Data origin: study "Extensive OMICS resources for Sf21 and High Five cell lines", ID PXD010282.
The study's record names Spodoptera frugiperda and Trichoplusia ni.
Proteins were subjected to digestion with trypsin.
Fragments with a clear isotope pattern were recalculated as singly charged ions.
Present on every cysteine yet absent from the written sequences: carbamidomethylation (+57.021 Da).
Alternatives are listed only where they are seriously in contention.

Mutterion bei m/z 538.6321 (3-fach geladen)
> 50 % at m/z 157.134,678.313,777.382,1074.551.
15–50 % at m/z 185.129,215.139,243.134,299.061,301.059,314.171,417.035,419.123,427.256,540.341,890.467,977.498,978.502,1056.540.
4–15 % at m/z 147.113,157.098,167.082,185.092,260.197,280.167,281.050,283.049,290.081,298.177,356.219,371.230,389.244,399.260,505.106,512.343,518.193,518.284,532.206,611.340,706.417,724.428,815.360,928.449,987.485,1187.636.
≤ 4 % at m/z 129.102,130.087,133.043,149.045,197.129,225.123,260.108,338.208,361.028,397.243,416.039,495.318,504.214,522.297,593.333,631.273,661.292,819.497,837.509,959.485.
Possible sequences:
  AIEILPSLVCEEIK [almost certain, 99%]
Mods: only the fixed ones
Elemental formula: C72H124N16O23S
Monoisotopic mass: 1612.8746 Da
Matched intensity: 82%
Backbone bonds with an ion: 12 of 13
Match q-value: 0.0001
Protein match: T-complex protein 1 subunit theta (LOC113498305, A0A7E5W0E1)
Explained peaks:
129.102 → y1-H2O
130.087 → y1-NH3
133.043 → imm C(cam)
147.113 → y1
157.098 → internal-PS-CO
157.134 → a2
167.082 → internal-PS-H2O
185.092 → internal-PS
185.129 → b2
215.139 → internal-IE-CO
225.123 → internal-IE-H2O
243.134 → internal-IE
260.108 → internal-VC
260.197 → y2
280.167 → internal-LPS-H2O
290.081 → internal-CE
298.177 → internal-LPS
314.171 → b3
338.208 → internal-IEI-H2O
356.219 → internal-IEI
371.230 → y3-H2O
389.244 → y3
397.243 → internal-PSLV
399.260 → a4
419.123 → internal-CEE
427.256 → b4
512.343 → a5
518.193 → internal-VCEE
518.284 → y4
532.206 → internal-CEEI
540.341 → b5
661.292 → y5-NH3
678.313 → y5
706.417 → b7-H2O
724.428 → b7
777.382 → y6
819.497 → b8-H2O
837.509 → b8
890.467 → y7
959.485 → y8-H2O
977.498 → y8
1056.540 → y9-H2O
1074.551 → y9
1187.636 → y10